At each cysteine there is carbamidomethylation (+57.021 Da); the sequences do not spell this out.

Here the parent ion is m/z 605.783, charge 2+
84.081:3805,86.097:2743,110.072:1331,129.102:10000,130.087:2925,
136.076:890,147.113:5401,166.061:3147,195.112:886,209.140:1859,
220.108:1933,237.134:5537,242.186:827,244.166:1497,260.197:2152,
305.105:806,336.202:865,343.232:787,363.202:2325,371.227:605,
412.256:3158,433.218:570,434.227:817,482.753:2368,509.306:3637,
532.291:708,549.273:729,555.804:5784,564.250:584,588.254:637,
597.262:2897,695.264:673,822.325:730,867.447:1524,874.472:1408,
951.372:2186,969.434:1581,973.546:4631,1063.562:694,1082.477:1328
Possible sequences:
1) KGDFN[Deamidated]GSDEIK - 70%
Measured neutral mass: 1209.551 Da
Peaks accounted for:
84.081:3805 (Imm-K-NH3),86.097:2743 (Imm-L/I),110.072:1331 (unassigned),129.102:10000 (y1-H2O),130.087:2925 (y1-NH3),
136.076:890 (unassigned),147.113:5401 (y1),166.061:3147 (unassigned),195.112:886 (unassigned),209.140:1859 (unassigned),
220.108:1933 (unassigned),237.134:5537 (unassigned),242.186:827 (y2-H2O),244.166:1497 (unassigned),260.197:2152 (y2),
305.105:806 (unassigned),336.202:865 (unassigned),343.232:787 (unassigned),363.202:2325 (unassigned),371.227:605 (y3-H2O),
412.256:3158 (unassigned),433.218:570 (unassigned),434.227:817 (unassigned),482.753:2368 (unassigned),509.306:3637 (unassigned),
532.291:708 (unassigned),549.273:729 (unassigned),555.804:5784 (unassigned),564.250:584 (unassigned),588.254:637 (unassigned),
597.262:2897 (prec-NH3++),695.264:673 (unassigned),822.325:730 (b8),867.447:1524 (unassigned),874.472:1408 (unassigned),
951.372:2186 (b9),969.434:1581 (unassigned),973.546:4631 (unassigned),1063.562:694 (unassigned),1082.477:1328 (y10)

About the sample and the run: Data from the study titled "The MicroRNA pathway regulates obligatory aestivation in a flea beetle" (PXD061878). Sample origin: Psylliodes chrysocephalus. Recorded for this sample: material: whole body, adult females (pool of 4). Proteins were subjected to digestion with trypsin. The instrument in this experiment was Q Exactive; ions were fragmented by HCD.